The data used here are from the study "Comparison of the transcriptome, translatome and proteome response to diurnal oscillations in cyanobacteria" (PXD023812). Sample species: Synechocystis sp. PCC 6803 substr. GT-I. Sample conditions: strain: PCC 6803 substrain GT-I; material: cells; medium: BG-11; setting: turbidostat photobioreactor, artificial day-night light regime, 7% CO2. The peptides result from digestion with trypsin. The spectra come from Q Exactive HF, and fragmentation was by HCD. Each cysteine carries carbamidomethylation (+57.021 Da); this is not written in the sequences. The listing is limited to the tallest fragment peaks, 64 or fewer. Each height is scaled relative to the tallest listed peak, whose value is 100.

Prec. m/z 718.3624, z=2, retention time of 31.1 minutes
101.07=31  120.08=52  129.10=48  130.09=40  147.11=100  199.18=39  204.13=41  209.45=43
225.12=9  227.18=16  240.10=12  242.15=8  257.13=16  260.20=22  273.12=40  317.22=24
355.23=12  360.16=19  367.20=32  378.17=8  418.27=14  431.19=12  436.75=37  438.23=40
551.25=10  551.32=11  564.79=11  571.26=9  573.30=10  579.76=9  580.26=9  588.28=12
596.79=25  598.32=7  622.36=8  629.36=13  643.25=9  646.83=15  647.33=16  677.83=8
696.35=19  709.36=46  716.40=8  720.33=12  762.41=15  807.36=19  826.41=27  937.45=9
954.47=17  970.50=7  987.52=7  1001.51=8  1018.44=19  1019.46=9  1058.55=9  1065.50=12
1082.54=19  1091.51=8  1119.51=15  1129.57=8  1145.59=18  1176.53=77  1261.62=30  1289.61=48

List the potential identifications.
(ac)-TFSADRSPNTGIK, firm, 99%

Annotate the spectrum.
120.08 [immonium F], 129.10 [y_1-H2O], 130.09 [y_1-NH3], 147.11 [y_1], 260.20 [y_2], 273.12 [b_2-H2O], 317.22 [y_3], 360.16 [b_3-H2O], 378.17 [b_3], 418.27 [y_4], 431.19 [b_4-H2O], 436.75 [y_8++], 551.25 [b_10-H2O++], 573.30 [y_11++], 579.76 [b_11-H2O++], 580.26 [b_11-H2O++ isotope], 629.36 [y_6], 646.83 [y_12++], 647.33 [y_12++ isotope], 709.36 [precursor-H2O++], 716.40 [y_7], 720.33 [b_6], 807.36 [b_7], 970.50 [y_9-NH3], 987.52 [y_9], 1058.55 [y_10], 1091.51 [a_10], 1119.51 [b_10], 1145.59 [y_11], 1176.53 [b_11], 1261.62 [a_12], 1289.61 [b_12]

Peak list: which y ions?
y1, y2, y3, y4, y6, y7, y8, y9, y10, y11 and y12.

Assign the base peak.
m/z 147.11 = y_1; the last residue (K), charge 1+.

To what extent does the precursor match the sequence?
theoretical_mz=718.3624; error=0.0 ppm.